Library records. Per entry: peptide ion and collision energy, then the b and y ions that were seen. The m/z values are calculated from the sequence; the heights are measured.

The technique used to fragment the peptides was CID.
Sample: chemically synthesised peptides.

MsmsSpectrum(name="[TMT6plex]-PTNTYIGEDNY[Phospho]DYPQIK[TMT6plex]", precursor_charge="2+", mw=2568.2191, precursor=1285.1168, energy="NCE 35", peakList=[(376.2757, 10, "y1"), (428.2707, 2, "b2"), (489.3598, 9, "y2"), (542.3136, 7, "b3"), (617.4184, 4, "y3"), (643.3613, 10, "b4"), (714.4711, 60, "y4"), (806.4246, 27, "b5"), (877.5345, 100, "y5"), (919.5087, 35, "b6"), (976.5301, 8, "b7"), (992.5614, 7, "y6"), (1105.5728, 18, "b8"), (1122.0090, 2, "y16²⁺"), (1220.5996, 49, "b9"), (1334.6426, 5, "b10"), (1349.6340, 28, "y8"), (1464.6609, 10, "y9"), (1577.6722, 6, "b11"), (1650.7250, 19, "y11"), (1692.6992, 44, "b12"), (1763.8091, 6, "y12"), (1855.7625, 21, "b13"), (1926.8724, 3, "y13")])

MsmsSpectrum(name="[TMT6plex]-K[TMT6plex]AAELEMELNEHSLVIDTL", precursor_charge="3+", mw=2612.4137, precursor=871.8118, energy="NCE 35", peakList=[(294.2177, 2, "b1²⁺"), (348.1765, 4, "y3"), (365.2548, 13, "b3²⁺"), (429.7761, 8, "b4²⁺"), (449.2556, 5, "y8²⁺"), (461.2606, 2, "y4"), (486.3181, 5, "b5²⁺"), (513.7769, 2, "y9²⁺"), (550.8394, 12, "b6²⁺"), (560.3290, 5, "y5"), (570.7984, 4, "y10²⁺"), (587.4281, 5, "b1"), (616.3597, 7, "b7²⁺"), (627.3405, 6, "y11²⁺"), (658.4652, 2, "b2"), (673.4131, 5, "y6"), (680.8810, 11, "b8²⁺"), (691.8618, 1, "y12²⁺"), (729.5023, 2, "b3"), (737.4230, 15, "b9²⁺"), (757.3820, 20, "y13²⁺"), (760.4451, 4, "y7"), (794.4445, 68, "b10²⁺"), (821.9033, 55, "y14²⁺"), (858.5449, 7, "b4"), (897.5040, 2, "y8"), (927.4952, 15, "b12²⁺"), (971.0112, 9, "b13²⁺"), (971.6290, 9, "b5"), (978.4852, 1, "y17²⁺"), (1014.0037, 6, "y18²⁺"), (1026.5466, 2, "y9"), (1027.5532, 32, "b14²⁺"), (1077.0875, 100, "b15²⁺"), (1100.6716, 2, "b6"), (1133.6295, 81, "b16²⁺"), (1140.5895, 4, "y10"), (1191.1429, 26, "b17²⁺"), (1241.6669, 2, "b18²⁺"), (1253.6736, 2, "y11"), (1513.7567, 1, "y13"), (1587.8816, 2, "b10")])

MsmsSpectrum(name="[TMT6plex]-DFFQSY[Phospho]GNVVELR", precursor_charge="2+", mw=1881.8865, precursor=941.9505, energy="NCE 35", peakList=[(288.2030, 17, "y2"), (345.1971, 91, "b1"), (417.2456, 10, "y3"), (492.2656, 19, "b2"), (515.2419, 2, "y8²⁺"), (516.3140, 13, "y4"), (558.7579, 3, "y9²⁺"), (615.3824, 6, "y5"), (622.7872, 8, "y10²⁺"), (639.3340, 29, "b3"), (696.3214, 4, "y11²⁺"), (729.4254, 8, "y6"), (767.3926, 31, "b4"), (769.8556, 11, "y12²⁺"), (786.4468, 20, "y7"), (854.4246, 22, "b5"), (1029.4764, 10, "y8"), (1097.4542, 5, "b6"), (1116.5085, 30, "y9"), (1154.4757, 5, "b7"), (1244.5671, 13, "y10"), (1268.5187, 11, "b8"), (1367.5870, 17, "b9"), (1391.6355, 21, "y11"), (1466.6555, 20, "b10"), (1538.7040, 100, "y12"), (1595.6980, 22, "b11"), (1708.7821, 16, "b12")])

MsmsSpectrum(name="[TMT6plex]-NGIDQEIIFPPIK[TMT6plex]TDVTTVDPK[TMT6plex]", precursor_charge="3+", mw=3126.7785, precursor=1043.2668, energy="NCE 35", peakList=[(376.2757, 6, "y1"), (401.2346, 1, "b2"), (473.3285, 74, "y2"), (514.3187, 4, "b3"), (588.3555, 3, "y3"), (629.3456, 19, "b4"), (757.4042, 4, "b5"), (781.4637, 3, "y10²⁺"), (788.4716, 1, "y5"), (886.4468, 13, "b6"), (889.5192, 4, "y6"), (935.0585, 22, "y13²⁺"), (962.5690, 6, "b13²⁺"), (988.5876, 14, "y7"), (999.5308, 21, "b7"), (1008.5927, 13, "y14²⁺"), (1013.0929, 6, "b14²⁺"), (1065.1348, 5, "y15²⁺"), (1070.6063, 12, "b15²⁺"), (1103.6146, 1, "y8"), (1112.6149, 18, "b8"), (1120.1405, 5, "b16²⁺"), (1121.6768, 5, "y16²⁺"), (1170.6644, 3, "b17²⁺"), (1186.1981, 3, "y17²⁺"), (1204.6622, 3, "y9"), (1221.1882, 3, "b18²⁺"), (1250.2274, 8, "y18²⁺"), (1259.6833, 33, "b9"), (1270.7224, 5, "b19²⁺"), (1307.7408, 3, "y19²⁺"), (1328.2360, 100, "b20²⁺"), (1869.1097, 4, "y13")])

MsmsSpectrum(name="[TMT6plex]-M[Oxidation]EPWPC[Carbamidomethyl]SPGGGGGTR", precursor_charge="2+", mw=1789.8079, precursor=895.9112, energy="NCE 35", peakList=[(377.2056, 9, "b1"), (390.2096, 1, "y4"), (447.2310, 2, "y5"), (501.7247, 3, "y11²⁺"), (504.2525, 2, "y6"), (506.2482, 18, "b2"), (561.2739, 2, "y7"), (603.3010, 1, "b3"), (643.2908, 1, "y13²⁺"), (658.3267, 21, "y8"), (707.8121, 13, "y14²⁺"), (745.3588, 12, "y9"), (789.3802, 23, "b4"), (886.4330, 4, "b5"), (905.3894, 3, "y10"), (1002.4421, 78, "y11"), (1046.4637, 5, "b6"), (1133.4957, 7, "b7"), (1188.5215, 5, "y12"), (1285.5742, 100, "y13"), (1287.5699, 6, "b9"), (1344.5914, 1, "b10"), (1401.6129, 1, "b11"), (1414.6168, 23, "y14"), (1616.7035, 3, "b14")])